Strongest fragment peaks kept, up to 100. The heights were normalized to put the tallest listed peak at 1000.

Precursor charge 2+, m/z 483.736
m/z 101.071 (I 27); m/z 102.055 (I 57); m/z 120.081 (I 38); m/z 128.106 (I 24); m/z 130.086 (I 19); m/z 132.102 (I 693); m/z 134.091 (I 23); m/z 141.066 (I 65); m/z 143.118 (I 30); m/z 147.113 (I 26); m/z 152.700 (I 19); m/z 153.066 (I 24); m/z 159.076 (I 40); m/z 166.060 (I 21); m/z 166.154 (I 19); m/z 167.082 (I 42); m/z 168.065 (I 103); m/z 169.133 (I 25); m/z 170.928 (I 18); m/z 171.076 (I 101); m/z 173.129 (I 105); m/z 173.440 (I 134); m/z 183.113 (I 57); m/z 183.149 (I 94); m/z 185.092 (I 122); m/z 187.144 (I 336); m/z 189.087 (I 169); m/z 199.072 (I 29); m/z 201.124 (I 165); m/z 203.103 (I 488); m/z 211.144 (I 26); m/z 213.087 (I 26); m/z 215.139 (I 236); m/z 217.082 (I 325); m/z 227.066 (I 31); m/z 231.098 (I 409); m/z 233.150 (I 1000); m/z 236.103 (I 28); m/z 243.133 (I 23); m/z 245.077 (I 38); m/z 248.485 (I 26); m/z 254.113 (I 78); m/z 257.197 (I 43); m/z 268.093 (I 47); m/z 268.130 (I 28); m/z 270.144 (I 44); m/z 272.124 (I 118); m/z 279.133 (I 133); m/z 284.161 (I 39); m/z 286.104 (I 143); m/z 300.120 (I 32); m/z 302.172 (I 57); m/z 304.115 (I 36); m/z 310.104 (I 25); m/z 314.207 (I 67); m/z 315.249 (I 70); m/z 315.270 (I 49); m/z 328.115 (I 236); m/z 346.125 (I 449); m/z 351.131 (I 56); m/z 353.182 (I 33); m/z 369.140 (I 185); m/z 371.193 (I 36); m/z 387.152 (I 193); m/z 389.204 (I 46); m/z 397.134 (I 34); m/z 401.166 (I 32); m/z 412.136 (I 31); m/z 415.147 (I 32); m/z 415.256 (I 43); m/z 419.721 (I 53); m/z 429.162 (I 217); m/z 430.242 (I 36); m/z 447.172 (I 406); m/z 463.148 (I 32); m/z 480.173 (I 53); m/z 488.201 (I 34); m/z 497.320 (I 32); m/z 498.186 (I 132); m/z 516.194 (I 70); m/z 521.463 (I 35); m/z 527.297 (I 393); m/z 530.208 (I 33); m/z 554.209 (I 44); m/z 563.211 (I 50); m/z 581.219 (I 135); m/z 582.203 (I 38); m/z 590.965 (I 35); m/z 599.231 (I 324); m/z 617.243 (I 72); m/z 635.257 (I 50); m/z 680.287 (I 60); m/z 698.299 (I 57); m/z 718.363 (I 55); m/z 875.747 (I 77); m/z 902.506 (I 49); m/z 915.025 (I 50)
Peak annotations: y2 = 233.150, y1 = 132.102, a2 = 203.103, b3 = 346.125, b2 = 231.098, b4 = 447.172, int. DT = 217.082, y2-H2O = 215.139, b3-H2O = 328.115, b4-H2O = 429.162, int. TS = 189.087, int. TV = 201.124, int. DTS-H2O = 286.104, int. TV-CO = 173.129, int. TS-H2O = 171.076, b6-H2O = 617.243, b5-H2O = 516.194, y3-H2O = 314.207, int. TV-H2O = 183.113, imm E = 102.055, int. TVT = 302.172, y7-H2O = 718.363, b6 = 635.257, int. TSTV = 389.204, y4-H2O = 415.256, int. TVT-H2O = 284.161, int. ED = 245.077, int. DTS = 304.115, int. ED-H2O = 227.066, int. DT-H2O = 199.072, b2-H2O = 213.087
Rank 1: TEDTSTVTI (firm)
Molecular formula: C39H67N9O19; Intensity explained: 57%; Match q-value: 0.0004; Measured neutral mass: 965.457 Da; Residues the ladder does not order: T1-E2, S5-T6

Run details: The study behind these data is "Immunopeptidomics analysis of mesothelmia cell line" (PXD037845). The biological source of the sample is Homo sapiens. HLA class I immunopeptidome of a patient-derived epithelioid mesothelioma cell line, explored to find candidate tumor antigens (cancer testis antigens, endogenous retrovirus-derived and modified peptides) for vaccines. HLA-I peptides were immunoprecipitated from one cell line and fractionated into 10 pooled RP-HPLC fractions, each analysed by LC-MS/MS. Measurement was carried out with no protease digestion. What were the spectra measured on? Orbitrap Fusion.